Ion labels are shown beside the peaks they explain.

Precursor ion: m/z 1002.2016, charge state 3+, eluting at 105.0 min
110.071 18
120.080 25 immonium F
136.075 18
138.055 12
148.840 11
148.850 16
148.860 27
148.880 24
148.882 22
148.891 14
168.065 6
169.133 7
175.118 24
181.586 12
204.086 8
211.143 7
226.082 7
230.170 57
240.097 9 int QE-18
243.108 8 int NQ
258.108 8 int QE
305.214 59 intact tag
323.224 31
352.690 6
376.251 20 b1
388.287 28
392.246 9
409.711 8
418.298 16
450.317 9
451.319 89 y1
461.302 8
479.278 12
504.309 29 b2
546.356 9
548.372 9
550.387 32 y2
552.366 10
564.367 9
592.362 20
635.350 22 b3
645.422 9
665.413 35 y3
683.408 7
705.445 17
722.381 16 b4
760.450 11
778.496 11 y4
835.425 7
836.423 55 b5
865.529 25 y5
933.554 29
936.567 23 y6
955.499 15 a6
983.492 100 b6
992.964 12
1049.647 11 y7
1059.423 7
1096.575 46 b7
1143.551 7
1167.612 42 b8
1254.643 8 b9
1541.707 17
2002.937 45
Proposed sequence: [+304.2071]-AQMSNFLASTTNQQEIASLDVK[+304.2071]
Est. probability: 99%
Chemical formula: C117[13C]14H216N30[15N]4O43S | Calculated monoisotopic mass: 3003.5832 Da | Backbone bonds with an ion: 16 of 21 | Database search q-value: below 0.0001 | Species: Mus musculus | Measured neutral mass: 3003.583 Da | Order not fixed by the main ion series: T10-E15

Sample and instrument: The sample originates from Mus musculus. Experimental condition: material: chondrocytes; extract: total protein (unenriched); fraction: 09. Digestion was done with trypsin. The instrument was Orbitrap Fusion Lumos.